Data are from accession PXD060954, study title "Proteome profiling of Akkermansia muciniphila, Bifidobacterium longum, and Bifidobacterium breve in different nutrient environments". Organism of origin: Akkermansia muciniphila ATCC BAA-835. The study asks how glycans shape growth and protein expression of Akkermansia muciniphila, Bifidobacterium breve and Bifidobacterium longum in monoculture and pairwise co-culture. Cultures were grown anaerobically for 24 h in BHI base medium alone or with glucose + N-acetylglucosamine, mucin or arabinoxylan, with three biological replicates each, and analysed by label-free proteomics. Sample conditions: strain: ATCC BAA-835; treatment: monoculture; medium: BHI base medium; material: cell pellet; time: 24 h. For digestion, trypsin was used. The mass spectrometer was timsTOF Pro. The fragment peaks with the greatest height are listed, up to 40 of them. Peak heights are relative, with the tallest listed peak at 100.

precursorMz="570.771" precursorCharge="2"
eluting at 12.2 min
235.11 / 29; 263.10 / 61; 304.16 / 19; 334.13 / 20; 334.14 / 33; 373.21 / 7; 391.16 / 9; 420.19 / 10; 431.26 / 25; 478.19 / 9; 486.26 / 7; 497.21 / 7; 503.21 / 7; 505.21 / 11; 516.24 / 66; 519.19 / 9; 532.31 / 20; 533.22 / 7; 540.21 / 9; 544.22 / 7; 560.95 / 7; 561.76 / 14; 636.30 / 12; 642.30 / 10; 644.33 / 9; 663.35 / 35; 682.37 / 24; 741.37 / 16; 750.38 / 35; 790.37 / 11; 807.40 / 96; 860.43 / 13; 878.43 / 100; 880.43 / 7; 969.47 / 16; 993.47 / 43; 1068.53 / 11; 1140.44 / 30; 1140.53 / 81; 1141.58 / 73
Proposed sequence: FDAGSMTGQVK
Estimated confidence: very strong
Also possible: none
PTMs: none | Calculated monoisotopic mass: 1139.5281 Da | Species: Akkermansia muciniphila | Observed mass: 1139.527 Da | Residues whose order the peaks leave open: G8-K11
Peak labels: y4 (431.26) | y5 (532.31) | y6 (663.35) | y7 (750.38) | y8 (807.40) | y9 (878.43) | y10 (993.47) | b2 (263.10) | b3 (334.14) | b4 (391.16) | b5 (478.19) | y8-NH3 (790.37) | y9-H2O (860.43) | a2 (235.11) | prec-H2O^2 (561.76) | prec (1140.53)